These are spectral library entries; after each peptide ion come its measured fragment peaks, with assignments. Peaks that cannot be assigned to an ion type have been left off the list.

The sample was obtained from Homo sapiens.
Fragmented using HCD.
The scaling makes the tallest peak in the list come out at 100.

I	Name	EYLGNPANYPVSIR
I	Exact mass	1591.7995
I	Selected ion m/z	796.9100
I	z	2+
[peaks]
1016.55 (100.0) = y9
265.12 (37.9) = a2
571.36 (35.6) = y5
293.11 (31.8) = b2
1187.62 (30.3) = y11
848.46 (20.2) = y7
734.42 (16.0) = y6
136.08 (15.9) = immonium Y
175.12 (15.6) = y1
285.16 (12.0) = internal LGN
388.19 (11.2) = b3-H2O
508.78 (10.8) = y9++
283.14 (10.6) = internal NPA
1130.60 (10.3) = y10
919.50 (10.2) = y8
375.24 (7.5) = y3
1300.70 (7.1) = y12
143.12 (6.6) = internal LG-CO
275.10 (6.5) = b2-H2O
999.53 (5.9) = y9-NH3
169.10 (5.3) = internal PA
171.11 (5.2) = internal LG
446.21 (4.8) = internal PANY
//
Conf.: 99%

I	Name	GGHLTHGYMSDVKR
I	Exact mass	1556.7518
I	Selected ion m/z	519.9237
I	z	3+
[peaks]
110.07 (100.0) = immonium H
175.12 (81.8) = y1
604.34 (48.1) = y5
136.08 (47.8) = immonium Y
330.66 (34.0) = b7++
735.39 (33.4) = y6
955.47 (30.6) = y8
252.11 (29.9) = b3
402.28 (20.6) = y3
412.20 (15.8) = b8++
302.15 (15.7) = b6++
546.77 (15.0) = y9++
104.05 (13.2) = immonium M
//
Conf.: 99%